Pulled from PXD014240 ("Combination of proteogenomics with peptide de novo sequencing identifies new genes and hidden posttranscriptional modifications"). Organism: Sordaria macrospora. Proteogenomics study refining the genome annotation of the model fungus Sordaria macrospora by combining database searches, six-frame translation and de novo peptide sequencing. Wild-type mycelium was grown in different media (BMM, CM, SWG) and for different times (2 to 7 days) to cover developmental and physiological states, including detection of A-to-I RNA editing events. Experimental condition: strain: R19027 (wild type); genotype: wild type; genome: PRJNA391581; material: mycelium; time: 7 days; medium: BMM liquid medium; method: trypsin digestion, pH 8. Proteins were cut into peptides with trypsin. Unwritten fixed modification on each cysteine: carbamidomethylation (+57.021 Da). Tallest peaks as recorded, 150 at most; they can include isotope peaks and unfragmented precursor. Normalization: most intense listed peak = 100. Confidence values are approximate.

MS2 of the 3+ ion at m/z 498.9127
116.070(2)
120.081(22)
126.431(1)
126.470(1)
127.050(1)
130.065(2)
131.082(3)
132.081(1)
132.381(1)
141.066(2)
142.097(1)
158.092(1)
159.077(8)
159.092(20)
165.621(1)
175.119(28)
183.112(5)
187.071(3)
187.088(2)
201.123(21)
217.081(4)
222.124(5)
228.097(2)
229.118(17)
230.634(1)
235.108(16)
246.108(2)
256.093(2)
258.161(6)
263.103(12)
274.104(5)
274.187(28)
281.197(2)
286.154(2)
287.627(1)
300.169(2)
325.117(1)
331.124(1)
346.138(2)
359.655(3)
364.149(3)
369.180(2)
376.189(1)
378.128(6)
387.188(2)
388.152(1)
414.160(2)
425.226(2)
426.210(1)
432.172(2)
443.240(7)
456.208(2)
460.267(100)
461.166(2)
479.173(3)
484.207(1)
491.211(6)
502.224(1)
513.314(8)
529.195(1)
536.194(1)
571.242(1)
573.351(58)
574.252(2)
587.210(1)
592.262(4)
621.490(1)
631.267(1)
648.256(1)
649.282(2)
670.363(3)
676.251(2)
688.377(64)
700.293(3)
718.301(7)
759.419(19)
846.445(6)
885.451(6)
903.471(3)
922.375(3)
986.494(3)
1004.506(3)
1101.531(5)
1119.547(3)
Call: LDFDTGSADLWVR (near certain, 99%)
Elemental formula: C67H99N17O22
Precursor mass error: +0.8 ppm
Backbone bonds with an ion: 11 of 12
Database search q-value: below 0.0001
Protein: Peptidase A1 domain-containing protein (SMACR_07843, A0A8S8ZLD4)
Location: 132-144
Stretches of unproven order: L1-D2
Assigned peaks: [(460.27, "y3"), (688.38, "y5"), (573.35, "y4"), (274.19, "y2"), (175.12, "y1"), (120.08, "immonium F"), (201.12, "a2"), (159.09, "immonium W"), (759.42, "y6"), (229.12, "b2"), (235.11, "internal DF-CO"), (263.10, "internal DF"), (159.08, "internal TG"), (443.24, "y3-NH3"), (718.30, "b7-H2O"), (846.45, "y7"), (491.21, "b4"), (378.13, "internal DFD"), (885.45, "y8-H2O"), (258.16, "internal WV-CO"), (222.12, "y3-NH3++"), (274.10, "internal DTG"), (1101.53, "y10-H2O"), (592.26, "b5"), (217.08, "internal DT"), (131.08, "internal TG-CO"), (364.15, "internal FDT"), (187.07, "internal AD"), (922.38, "b9"), (986.49, "y9-H2O"), (1119.55, "y10"), (670.36, "y5-H2O"), (903.47, "y8"), (1004.51, "y9"), (649.28, "b6"), (346.14, "internal FDT-H2O"), (574.25, "b5-H2O"), (228.10, "internal TGS-H2O"), (286.15, "internal WV"), (141.07, "internal TG-H2O"), (246.11, "internal TGS"), (300.17, "internal LW"), (256.09, "internal DTG-H2O"), (387.19, "internal SADL"), (631.27, "b6-H2O"), (331.12, "internal GSAD"), (376.19, "b3"), (158.09, "y1-NH3"), (230.63, "y3++")]